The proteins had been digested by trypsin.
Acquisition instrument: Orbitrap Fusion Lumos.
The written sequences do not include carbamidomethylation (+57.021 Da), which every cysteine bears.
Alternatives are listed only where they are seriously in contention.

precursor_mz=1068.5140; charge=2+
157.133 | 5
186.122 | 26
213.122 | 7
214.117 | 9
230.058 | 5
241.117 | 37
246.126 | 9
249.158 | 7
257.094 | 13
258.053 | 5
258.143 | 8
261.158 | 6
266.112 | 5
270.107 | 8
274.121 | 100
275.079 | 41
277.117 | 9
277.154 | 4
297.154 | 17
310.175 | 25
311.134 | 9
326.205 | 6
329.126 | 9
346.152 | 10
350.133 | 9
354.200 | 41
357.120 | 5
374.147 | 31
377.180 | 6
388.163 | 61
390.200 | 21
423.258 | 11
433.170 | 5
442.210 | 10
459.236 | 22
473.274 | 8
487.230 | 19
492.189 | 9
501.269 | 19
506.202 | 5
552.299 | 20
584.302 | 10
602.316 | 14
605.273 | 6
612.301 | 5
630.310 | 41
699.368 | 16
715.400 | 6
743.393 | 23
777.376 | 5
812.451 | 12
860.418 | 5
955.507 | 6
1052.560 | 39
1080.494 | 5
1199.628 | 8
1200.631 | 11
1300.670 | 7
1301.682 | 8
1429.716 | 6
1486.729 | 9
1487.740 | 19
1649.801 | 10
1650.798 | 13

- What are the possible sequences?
  LCNVYGETFPE[Methyl]LFEIYK (confidence 90%)

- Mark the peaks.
  246.13 [a_2] | 274.12 [b_2] | 310.18 [y_2] | 350.13 [internal-YGE] | 354.20 [internal-PE[Methyl]L] | 374.15 [internal-CNV] | 377.18 [internal-NVY] | 388.16 [b_3] | 390.20 [internal-LFE] | 423.26 [y_3] | 459.24 [a_4] | 487.23 [b_4] | 501.27 [internal-FPE[Methyl]L] | 552.30 [y_4] | 630.31 [internal-PE[Methyl]LFE] | 699.37 [y_5] | 743.39 [internal-PE[Methyl]LFEI] | 812.45 [y_6] | 955.51 [y_7] | 1052.56 [y_8] | 1199.63 [y_9] | 1200.63 [y_9 M+1] | 1300.67 [y_10] | 1301.68 [y_10 M+1] | 1429.72 [y_11] | 1486.73 [y_12] | 1649.80 [y_13] | 1650.80 [y_13 M+1]

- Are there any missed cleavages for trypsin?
  None were missed.